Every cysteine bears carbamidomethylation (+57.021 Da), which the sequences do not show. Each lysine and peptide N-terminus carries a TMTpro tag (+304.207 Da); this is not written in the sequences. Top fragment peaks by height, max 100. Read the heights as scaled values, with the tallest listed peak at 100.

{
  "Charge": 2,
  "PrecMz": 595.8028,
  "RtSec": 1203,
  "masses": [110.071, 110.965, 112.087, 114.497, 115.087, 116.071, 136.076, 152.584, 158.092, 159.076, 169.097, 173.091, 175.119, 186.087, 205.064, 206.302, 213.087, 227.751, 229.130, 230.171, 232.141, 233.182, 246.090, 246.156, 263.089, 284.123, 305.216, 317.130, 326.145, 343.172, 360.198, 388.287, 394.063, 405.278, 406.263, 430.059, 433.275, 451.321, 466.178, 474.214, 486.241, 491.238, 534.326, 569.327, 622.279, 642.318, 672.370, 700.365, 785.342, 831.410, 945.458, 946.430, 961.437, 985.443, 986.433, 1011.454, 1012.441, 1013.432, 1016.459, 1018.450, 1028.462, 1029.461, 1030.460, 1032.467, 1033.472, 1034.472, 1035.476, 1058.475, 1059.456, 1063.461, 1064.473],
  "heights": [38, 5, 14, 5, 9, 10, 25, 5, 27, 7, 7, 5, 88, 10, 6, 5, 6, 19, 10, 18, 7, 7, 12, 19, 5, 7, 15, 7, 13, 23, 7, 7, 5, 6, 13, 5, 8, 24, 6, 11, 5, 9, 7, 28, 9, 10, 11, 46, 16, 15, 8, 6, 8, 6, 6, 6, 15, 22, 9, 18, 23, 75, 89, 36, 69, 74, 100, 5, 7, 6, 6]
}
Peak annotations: y1 (175.119) | y2 (246.156) | y3 (360.198) | y4 (491.238) | y5 (622.279) | y6 (785.342) | b1 (406.263) | b2 (569.327) | b3 (700.365) | b4 (831.410) | b5 (945.458) | y1-NH3 (158.092) | y2-NH3 (229.130) | y3-NH3 (343.172) | y4-NH3 (474.214) | a3 (672.370) | MNA internal (317.130) | Imm-R-NH3 (112.087) | Imm-Y (136.076) | whole tag (305.216)
Candidate sequences:
#1 TYMMNAR	99%
Mods: only the fixed ones | Molecular formula: C44[13C]7H84N12[15N]2O14S2 | Monoisotopic mass: 1189.5908 Da | Precursor error: +0.2 ppm | Explained intensity: 31% | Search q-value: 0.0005 | Protein match: DNA repair nuclease/redox regulator APEX1 (APEX1, P27695) | Residues: 268-274 | Species: Homo sapiens | Neutral mass: 1189.591 Da | Specificity: one end was not made by the enzyme | Residues whose order the peaks leave open: none

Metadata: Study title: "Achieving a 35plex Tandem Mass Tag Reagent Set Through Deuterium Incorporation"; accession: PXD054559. The sample analysed here came from Homo sapiens. Conditions of this sample: material: cells. The proteins had been digested by trypsin. Note that fragmentation was by HCD.